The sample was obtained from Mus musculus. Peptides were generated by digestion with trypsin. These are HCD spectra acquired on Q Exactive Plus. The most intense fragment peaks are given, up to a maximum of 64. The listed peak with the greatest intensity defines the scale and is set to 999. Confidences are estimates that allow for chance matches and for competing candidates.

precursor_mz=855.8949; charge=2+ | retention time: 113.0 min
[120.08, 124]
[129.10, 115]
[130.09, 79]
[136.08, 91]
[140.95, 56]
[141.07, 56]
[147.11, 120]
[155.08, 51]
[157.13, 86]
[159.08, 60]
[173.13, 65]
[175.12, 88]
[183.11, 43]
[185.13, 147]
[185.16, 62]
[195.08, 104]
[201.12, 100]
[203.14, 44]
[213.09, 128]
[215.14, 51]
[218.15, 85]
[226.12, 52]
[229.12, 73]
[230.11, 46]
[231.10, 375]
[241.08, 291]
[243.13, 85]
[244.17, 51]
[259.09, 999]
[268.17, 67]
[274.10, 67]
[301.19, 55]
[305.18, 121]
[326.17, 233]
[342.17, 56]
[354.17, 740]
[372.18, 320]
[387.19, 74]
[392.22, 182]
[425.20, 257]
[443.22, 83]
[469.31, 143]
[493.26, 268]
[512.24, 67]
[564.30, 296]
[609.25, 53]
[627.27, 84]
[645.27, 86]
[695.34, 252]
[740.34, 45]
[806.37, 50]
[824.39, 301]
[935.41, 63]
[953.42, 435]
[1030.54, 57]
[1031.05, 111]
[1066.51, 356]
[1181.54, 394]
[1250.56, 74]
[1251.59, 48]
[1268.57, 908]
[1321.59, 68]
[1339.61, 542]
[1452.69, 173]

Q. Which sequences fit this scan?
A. EELASDLEEMATSSAK, near certain, 99%

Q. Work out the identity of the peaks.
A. {"259.09": "b2", "1268.57": "y12", "354.17": "b3-H2O", "1339.61": "y13", "953.42": "y9", "1181.54": "y11", "231.10": "a2", "1066.51": "y10", "372.18": "b3", "824.39": "y8", "564.30": "y6", "241.08": "b2-H2O", "493.26": "y5", "425.20": "b4-H2O", "695.34": "y7", "392.22": "y4", "1452.69": "y14", "185.13": "internal LA", "305.18": "y3", "147.11": "y1", "129.10": "y1-H2O", "201.12": "y2-NH3", "157.13": "internal LA-CO", "645.27": "b6", "218.15": "y2", "243.13": "internal EL", "627.27": "b6-H2O", "443.22": "b4", "130.09": "y1-NH3", "1250.56": "y12-H2O", "387.19": "internal LASD", "229.12": "internal DL", "1321.59": "y13-H2O", "512.24": "b5-H2O", "274.10": "internal ASD", "935.41": "y9-H2O", "159.08": "internal AS", "141.07": "internal AS-H2O", "215.14": "internal EL-CO", "806.37": "y8-H2O", "740.34": "b7-H2O"}

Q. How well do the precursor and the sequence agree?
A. The computed m/z is 855.8906; the error is therefore +5.1 ppm.

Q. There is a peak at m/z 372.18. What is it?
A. Peak at m/z 372.18, assigned b3: the first 3 residues (EEL), charge 1+.

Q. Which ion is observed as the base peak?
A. The peak at m/z 259.09 is b2: the first 2 residues (EE), charge 1+.

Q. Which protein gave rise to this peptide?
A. Nucleolar protein 56 (Nop56, Q9D6Z1), residues 509 to 524.